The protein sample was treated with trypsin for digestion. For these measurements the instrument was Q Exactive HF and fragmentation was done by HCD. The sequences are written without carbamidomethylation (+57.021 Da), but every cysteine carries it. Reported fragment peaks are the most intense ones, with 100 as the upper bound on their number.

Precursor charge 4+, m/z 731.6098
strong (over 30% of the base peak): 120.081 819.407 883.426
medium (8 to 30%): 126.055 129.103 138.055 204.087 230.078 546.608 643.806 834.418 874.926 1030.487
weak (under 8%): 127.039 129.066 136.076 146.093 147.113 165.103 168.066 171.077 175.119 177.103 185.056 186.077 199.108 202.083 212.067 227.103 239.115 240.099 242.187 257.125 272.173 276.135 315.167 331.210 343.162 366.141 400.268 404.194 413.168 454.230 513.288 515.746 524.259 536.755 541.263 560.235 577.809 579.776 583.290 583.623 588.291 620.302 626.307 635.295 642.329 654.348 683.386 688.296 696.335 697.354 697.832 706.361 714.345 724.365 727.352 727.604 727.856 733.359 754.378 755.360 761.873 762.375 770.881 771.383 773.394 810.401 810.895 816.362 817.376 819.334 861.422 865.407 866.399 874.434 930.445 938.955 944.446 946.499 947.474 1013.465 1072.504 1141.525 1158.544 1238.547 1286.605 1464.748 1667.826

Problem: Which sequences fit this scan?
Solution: DNLKPEGEFQQPEQEEWRPADRPK (confidence 99%)

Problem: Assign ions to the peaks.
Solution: 147.11: y_1 +K; 400.27: y_3 +RP; 683.39: y_6 +PAD; 513.29: y_8(2+) +WR; 577.81: y_9(2+) +E; 642.33: y_10(2+) +E; 706.36: y_11(2+) +Q; 770.88: y_12(2+) +E; 819.41: y_13(2+) +P; 546.61: y_13(3+); 947.47: y_15(2+) +QQ; 230.08: b_2 +DN; 343.16: b_3 +L; 697.35: b_6 +KPE; 754.38: b_7 +G; 883.43: b_8 +E; 1030.49: b_9 +F; 515.75: b_9(2+); 1158.54: b_10 +Q; 579.78: b_10(2+); 1286.61: b_11 +Q; 643.81: b_11(2+); 129.10: y_1-H2O; 761.87: y_12-H2O(2+); 762.38: y_12-NH3(2+); 810.40: y_13-H2O(2+); 810.90: y_13-NH3(2+); 874.43: y_14-H2O(2+); 874.93: y_14-NH3(2+); 938.96: y_15-NH3(2+); 212.07: b_2-H2O; 454.23: b_4-NH3; 865.41: b_8-H2O; 866.40: b_8-NH3; 1013.47: b_9-NH3; 1141.53: b_10-NH3; 635.30: b_11-NH3(2+); 202.08: a_2; 315.17: a_3; 727.35: precursor-NH3(4+); 199.11: internal-PE-CO; 227.10: internal-PE; 242.19: internal-LK; 257.13: internal-QQ; 276.14: internal-FQ; 404.19: internal-FQQ; 413.17: internal-PEGE; 560.24: internal-PEGEF; 688.30: internal-PEGEFQ; 120.08: immonium F; 727.60: precursor-NH3(4+) M+1; 727.86: precursor-NH3(4+) M+2; 771.38: y_12(2+) M+1

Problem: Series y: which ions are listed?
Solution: y1, y3, y6, y8, y9, y10, y11, y12, y13 and y15.